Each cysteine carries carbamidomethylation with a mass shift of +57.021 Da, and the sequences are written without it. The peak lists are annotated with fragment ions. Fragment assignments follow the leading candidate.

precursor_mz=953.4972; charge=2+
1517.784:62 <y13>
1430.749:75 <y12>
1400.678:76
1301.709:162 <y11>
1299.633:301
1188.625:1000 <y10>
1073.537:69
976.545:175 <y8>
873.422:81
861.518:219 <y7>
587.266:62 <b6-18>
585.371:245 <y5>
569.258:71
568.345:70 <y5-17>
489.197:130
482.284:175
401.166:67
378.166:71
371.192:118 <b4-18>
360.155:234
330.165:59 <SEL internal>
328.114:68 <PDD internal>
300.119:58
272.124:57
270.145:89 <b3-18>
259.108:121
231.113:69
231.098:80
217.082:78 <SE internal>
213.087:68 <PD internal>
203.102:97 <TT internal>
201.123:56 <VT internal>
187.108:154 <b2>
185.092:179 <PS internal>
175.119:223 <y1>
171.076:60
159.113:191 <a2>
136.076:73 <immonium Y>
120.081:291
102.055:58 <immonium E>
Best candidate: SVTTSELPDDYLPSLLR - near certain, 99%
PTMs: none; Monoisotopic mass: 1904.9731 Da; Precursor error: +3.5 ppm; Backbone bonds with an ion: 9 of 16; Residues whose order the peaks leave open: S1-V2, P8-D9, Y11-L12, P13-L16

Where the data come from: Taxon: Synechococcus elongatus PCC 7942 = FACHB-805. Recorded for this sample: strain: PCC 7942; material: isolated thylakoid membranes; genotype: wild type; medium: BG11; treatment: growth light (40 µmol photons m-2 s-1); time: 14 days. Enzymatic digestion was performed using trypsin. Spectrometer: Q Exactive.